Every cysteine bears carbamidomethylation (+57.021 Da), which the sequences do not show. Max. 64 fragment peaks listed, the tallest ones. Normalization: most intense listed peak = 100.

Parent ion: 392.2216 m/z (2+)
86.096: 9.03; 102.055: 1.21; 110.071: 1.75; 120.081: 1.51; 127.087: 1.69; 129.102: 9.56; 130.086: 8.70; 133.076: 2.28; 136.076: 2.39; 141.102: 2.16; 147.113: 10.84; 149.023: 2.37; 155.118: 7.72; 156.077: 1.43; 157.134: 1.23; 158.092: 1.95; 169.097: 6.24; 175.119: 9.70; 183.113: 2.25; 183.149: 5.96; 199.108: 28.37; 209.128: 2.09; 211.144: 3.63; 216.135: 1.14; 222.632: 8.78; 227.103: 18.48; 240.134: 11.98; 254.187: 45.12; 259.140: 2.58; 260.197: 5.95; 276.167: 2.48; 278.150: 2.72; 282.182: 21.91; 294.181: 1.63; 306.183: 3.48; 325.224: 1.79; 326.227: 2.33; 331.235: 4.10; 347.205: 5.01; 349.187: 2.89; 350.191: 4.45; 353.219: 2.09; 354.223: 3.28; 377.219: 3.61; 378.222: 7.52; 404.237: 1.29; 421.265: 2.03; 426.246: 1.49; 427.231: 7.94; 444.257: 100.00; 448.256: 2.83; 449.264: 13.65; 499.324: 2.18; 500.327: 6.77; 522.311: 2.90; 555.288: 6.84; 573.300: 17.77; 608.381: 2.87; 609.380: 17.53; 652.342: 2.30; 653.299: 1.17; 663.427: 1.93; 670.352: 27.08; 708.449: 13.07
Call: LPEPATR
Assignment confidence: 0.99
Alternatives: none close
Chemical formula: C34H58N10O11
Theoretical neutral mass: 782.4287 Da
Bond coverage: 6 of 6
Order taken from the database: none
Peak annotations: immonium L/I (86.096), immonium E (102.055), int PA-CO (141.102), y1-NH3 (158.092), int PA (169.097), y1 (175.119), a2 (183.149), int PE-CO (199.108), b2 (211.144), y4^2+ (222.632), int PE (227.103), y2-NH3 (259.140), y2 (276.167), y5-H2O^2+ (278.150), y3 (347.205), y4-H2O (426.246), y4-NH3 (427.231), y4 (444.257), y5-H2O (555.288), y5 (573.300), y6-H2O (652.342), y6 (670.352)

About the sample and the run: The sample comes from Mus musculus. Mouse spermatogonial stem cells were differentiated in vitro for 48 h by co-culture with testicular somatic cells, and lysates were used for pull-down with biotinylated histone H3 peptides. Unmodified H3, H3K9me2 and H3S10ph peptide baits (three replicates each) were compared to identify modification-specific binding proteins. Conditions of this sample: strain: EGFP-SSC cell line; material: spermatogonial stem cell lysate; treatment: H3S10ph peptide bait; time: 48 h differentiation co-culture; extract: biotin-streptavidin peptide pull-down, on-bead digest. Protease used: trypsin. The instrument used was Orbitrap Fusion Lumos. Fragments with a clear isotope pattern were recalculated as singly charged ions.